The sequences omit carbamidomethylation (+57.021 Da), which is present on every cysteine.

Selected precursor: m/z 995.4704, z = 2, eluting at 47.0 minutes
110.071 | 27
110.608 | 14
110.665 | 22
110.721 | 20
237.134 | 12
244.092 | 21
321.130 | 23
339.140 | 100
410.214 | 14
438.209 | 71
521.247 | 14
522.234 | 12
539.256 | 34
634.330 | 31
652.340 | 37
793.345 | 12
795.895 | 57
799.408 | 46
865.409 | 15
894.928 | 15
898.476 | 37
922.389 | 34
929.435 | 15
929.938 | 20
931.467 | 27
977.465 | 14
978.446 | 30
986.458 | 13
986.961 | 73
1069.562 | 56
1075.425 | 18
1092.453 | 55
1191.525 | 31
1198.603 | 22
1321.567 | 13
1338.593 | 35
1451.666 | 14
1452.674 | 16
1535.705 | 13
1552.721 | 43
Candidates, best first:
- SNHVTLFVGSKSNNEDQN, almost certain
Molecular formula: C82H128N26O32
Calculated mass: 1988.9188 Da
Precursor error: +3.7 ppm
Bond coverage: 9 of 17
Protein: Large ribosomal subunit protein uL22 (rplV, A0A3E4L2D6)
Residues whose order the peaks leave open: S1-N2, G9-D16
What each peak is:
339.140 → b3
438.209 → b4
1092.453 → y10
799.408 → b7
1552.721 → y14
652.340 → b6
898.476 → b8
1338.593 → y12
539.256 → b5
1191.525 → y11
634.330 → b6-H2O
110.071 → imm H
321.130 → b3-H2O
244.092 → y2-NH3
929.938 → b17^2+ isotope
1075.425 → y10-NH3
1452.674 → y13 isotope
894.928 → y16^2+
865.409 → b16^2+
929.435 → b17^2+
1451.666 → y13
521.247 → b5-H2O
410.214 → a4
1535.705 → y14-NH3
986.458 → parent-H2O^2+
1321.567 → y12-NH3
237.134 → HV internal
522.234 → b5-NH3
Probable co-eluting peptide: VGEDGPTHEPVEQEAQIR, 2+, precursor 995.97. Ions: b8 793.345, b9 922.389, y9 1069.562, y10 1198.603

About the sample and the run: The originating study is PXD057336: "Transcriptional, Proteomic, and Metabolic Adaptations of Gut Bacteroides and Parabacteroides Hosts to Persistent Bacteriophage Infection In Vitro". The proteins had been digested by trypsin. Fragmentation: HCD; instrument: Orbitrap Exploris 480.